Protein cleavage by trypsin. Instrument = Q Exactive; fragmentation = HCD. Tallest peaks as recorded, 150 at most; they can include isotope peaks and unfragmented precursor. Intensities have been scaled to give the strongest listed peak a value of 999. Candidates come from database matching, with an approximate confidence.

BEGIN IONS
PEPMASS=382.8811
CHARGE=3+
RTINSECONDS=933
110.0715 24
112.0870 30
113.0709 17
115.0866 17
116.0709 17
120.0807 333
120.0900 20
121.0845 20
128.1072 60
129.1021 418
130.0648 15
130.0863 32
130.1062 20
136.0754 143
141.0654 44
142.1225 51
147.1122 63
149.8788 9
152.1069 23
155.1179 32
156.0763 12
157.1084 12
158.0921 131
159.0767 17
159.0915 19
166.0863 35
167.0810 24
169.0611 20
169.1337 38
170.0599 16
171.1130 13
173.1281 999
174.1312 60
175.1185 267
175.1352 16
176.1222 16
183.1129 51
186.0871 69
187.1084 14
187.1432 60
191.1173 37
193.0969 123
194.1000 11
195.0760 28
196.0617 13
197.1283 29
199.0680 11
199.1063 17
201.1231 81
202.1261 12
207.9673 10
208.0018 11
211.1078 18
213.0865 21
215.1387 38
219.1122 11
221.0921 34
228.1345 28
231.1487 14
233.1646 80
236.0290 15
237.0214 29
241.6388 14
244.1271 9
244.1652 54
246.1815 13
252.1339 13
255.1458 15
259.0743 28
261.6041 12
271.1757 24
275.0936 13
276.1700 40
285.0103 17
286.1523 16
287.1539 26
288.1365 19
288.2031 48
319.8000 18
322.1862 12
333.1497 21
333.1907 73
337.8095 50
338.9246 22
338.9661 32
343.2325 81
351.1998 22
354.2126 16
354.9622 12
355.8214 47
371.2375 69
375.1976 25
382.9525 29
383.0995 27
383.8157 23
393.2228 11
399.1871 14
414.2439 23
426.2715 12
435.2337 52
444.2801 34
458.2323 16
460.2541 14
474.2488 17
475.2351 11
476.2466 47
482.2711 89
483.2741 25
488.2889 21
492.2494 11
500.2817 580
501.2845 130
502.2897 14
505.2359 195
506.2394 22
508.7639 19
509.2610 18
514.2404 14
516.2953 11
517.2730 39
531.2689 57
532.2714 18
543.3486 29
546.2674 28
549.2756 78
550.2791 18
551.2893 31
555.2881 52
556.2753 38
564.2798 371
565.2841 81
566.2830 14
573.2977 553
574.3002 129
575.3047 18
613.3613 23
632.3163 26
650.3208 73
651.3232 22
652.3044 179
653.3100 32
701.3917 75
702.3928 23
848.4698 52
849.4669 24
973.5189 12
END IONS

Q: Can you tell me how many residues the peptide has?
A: Number of residues: 10.

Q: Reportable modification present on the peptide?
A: No modifications to list.

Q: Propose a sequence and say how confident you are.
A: INAFKPTAER
Estimated confidence: very high

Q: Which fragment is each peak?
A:
112.0870	imm R-NH3
120.0807	imm F
121.0845	imm F iso1
157.1084	y1-H2O
158.0921	y1-NH3
175.1185	y1
176.1222	y1 iso1
211.1078	b2-NH3
228.1345	b2
271.1757	a3
286.1523	y2-H2O
287.1539	y5^2+
351.1998	y6^2+
375.1976	y3
399.1871	int(PTAE)
458.2323	y4-H2O
460.2541	y8^2+
476.2466	y4
508.7639	y9-NH3^2+
509.2610	y9-NH3^2+ iso1
517.2730	y9^2+
555.2881	y5-H2O
556.2753	y5-NH3
573.2977	y5
574.3002	y5 iso1
575.3047	y5 iso2
701.3917	y6
702.3928	y6 iso1

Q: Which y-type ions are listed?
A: y1, y3, y4, y5, y6, y8 and y9.

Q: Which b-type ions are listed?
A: b2.